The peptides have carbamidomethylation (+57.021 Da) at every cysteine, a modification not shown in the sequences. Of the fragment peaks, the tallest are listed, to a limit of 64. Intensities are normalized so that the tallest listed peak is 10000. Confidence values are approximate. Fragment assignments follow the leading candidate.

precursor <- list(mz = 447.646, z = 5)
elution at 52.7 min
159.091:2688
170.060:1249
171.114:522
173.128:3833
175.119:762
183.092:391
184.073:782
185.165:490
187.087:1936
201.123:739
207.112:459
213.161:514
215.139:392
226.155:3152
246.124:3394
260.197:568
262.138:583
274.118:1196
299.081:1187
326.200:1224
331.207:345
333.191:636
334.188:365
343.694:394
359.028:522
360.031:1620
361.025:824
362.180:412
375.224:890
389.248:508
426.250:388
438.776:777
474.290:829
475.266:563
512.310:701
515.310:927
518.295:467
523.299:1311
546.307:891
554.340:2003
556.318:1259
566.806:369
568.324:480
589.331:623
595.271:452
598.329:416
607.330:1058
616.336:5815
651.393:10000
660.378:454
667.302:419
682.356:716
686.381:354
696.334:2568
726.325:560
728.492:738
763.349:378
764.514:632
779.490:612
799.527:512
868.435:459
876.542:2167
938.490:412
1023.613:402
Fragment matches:
y5: 554.340
y6: 651.393
y6^2: 326.200
y7: 779.490
y8: 876.542
y8^2: 438.776
y9: 1023.613
y9^2: 512.310
b2: 274.118
a2: 246.124
imm(W): 159.091
Proposed peptide: SWNQQHFALVFPKPPRPGK
Confidence: fairly confident, 90%
Other candidates: none
Calculated mass: 2233.1909 Da
Matched intensity: 34%
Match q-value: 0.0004
Measured neutral mass: 2233.194 Da

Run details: In terms of species, the sample is from Ovis aries. Protease used: trypsin. The experiment used Q Exactive Plus as its mass spectrometer.